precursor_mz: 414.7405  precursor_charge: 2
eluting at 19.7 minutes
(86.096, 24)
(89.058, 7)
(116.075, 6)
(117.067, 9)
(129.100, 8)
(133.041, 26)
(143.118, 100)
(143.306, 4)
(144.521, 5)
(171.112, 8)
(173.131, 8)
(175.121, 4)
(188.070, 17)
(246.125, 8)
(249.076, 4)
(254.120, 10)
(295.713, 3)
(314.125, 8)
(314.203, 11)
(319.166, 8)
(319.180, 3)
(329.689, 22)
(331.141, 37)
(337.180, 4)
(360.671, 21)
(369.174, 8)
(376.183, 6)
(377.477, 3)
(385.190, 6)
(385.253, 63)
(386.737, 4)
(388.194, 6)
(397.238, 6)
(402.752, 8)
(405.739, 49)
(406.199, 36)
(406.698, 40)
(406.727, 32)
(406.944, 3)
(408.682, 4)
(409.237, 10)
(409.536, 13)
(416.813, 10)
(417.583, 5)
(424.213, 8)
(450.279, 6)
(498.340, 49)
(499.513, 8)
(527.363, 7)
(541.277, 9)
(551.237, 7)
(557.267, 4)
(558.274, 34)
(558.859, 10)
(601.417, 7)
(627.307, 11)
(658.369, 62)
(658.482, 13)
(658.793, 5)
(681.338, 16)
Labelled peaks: y1 +R 175.121 | y3 +PI 385.253 | y4 +L 498.340 | y5 +C[+57.0215] 658.369 | y5++ 329.689 | b2 +GI 171.112 | b3 +C[+57.0215] 331.141 | b5 +LP 541.277 | a2 143.118 | precursor-H2O++ 405.739 | immonium L/I 86.096 | immonium C(cam) 133.041
ID: GIC[+57.0215]LPIR
Estimated probability: 85%
Also possible: something unlisted (confidence 15%)
Chemical formula: C36H65N11O9S
Share of listed intensity explained: 48%
Bond coverage: 5 of 6
Order not fixed by the main ion series: G1-I2

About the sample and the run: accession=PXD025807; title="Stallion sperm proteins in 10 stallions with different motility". The sample was prepared from Equus caballus. Sample conditions: material: spermatozoa; method: reversed-phase UHPLC, positive ESI, Q-TOF, auto MS/MS, label-free. The digestion used trypsin. Fragmentation used: CID.